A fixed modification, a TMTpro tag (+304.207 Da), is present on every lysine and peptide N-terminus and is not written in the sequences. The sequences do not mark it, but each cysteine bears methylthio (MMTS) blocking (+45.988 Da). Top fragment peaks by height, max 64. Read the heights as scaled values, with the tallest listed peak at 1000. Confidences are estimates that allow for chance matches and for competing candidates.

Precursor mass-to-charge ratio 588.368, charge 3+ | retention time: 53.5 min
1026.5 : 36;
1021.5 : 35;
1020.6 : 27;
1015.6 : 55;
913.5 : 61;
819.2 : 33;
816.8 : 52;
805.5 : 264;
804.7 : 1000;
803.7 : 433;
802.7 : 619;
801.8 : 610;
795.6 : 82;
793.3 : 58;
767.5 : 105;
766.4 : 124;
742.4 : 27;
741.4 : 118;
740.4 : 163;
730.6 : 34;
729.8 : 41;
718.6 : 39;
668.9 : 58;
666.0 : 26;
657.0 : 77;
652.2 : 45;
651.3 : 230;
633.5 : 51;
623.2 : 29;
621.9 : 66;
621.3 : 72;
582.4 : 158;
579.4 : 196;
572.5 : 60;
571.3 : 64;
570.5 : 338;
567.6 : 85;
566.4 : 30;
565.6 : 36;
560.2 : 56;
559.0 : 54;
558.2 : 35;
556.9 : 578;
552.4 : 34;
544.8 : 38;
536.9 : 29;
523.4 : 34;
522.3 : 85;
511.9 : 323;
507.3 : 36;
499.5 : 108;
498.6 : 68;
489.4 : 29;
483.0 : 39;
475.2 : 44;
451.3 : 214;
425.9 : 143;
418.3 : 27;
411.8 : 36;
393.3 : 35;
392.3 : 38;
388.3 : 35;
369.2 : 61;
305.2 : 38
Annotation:
425.9 b2^2
451.3 y1
499.5 b3^2
522.3 y2
523.4 y2+i
556.9 b4^2
582.4 precursor-18^3
651.3 y3
652.2 y3+i
657.0 b6^2
766.4 y4
913.5 y5
1026.5 y6
What it could be: {"KIFDEAK": "almost certain"}
Elemental formula: C63[13C]21H138N12[15N]6O21; Monoisotopic mass: 1762.0811 Da; Explained intensity: 24%; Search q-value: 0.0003; Stretches of unproven order: none

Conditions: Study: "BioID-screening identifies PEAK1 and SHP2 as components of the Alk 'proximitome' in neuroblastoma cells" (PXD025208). The sample is from Homo sapiens. Recorded for this sample: strain: neuroblastoma cell line expressing inducible ALK-BirA*; material: cells; extract: streptavidin pull-down of biotinylated proteins. The proteins were cleaved with trypsin. Tandem mass spectra were obtained on Orbitrap Fusion Lumos by means of CID fragmentation. Fragment masses are of low resolution, good to about 0.5 m/z.